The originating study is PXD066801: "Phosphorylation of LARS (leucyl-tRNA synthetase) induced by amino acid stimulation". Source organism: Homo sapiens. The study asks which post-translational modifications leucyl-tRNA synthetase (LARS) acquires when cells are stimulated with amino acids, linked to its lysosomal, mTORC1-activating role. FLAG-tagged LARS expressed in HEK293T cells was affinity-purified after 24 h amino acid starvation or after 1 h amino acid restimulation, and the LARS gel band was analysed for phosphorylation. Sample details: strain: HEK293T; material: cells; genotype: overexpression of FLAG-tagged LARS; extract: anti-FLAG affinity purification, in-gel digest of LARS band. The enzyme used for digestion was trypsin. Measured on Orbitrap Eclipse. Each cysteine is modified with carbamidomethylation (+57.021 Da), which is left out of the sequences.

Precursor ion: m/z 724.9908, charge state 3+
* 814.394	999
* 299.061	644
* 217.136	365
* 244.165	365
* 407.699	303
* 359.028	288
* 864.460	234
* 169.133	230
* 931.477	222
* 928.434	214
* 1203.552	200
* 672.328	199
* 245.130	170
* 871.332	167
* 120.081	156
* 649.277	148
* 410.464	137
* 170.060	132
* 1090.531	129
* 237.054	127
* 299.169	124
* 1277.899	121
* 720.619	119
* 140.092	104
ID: IMGFDFCVSSTNPSEQEPK (prob. 0.90)
Mods: only the fixed ones
Formula: C93H141N23O33S2
Mass error: +0.1 ppm
Share of listed intensity explained: 50%
Bonds covered: 6 of 18
Order taken from the database: I1-M2, G3-C7, S9-T11, P13-E17, P18-K19
Fragment assignments: 814.39 (y7), 217.14 (a2), 244.17 (y2), 407.70 (y7^2), 928.43 (y8), 1203.55 (y11), 245.13 (b2), 871.33 (b7), 120.08 (imm(F))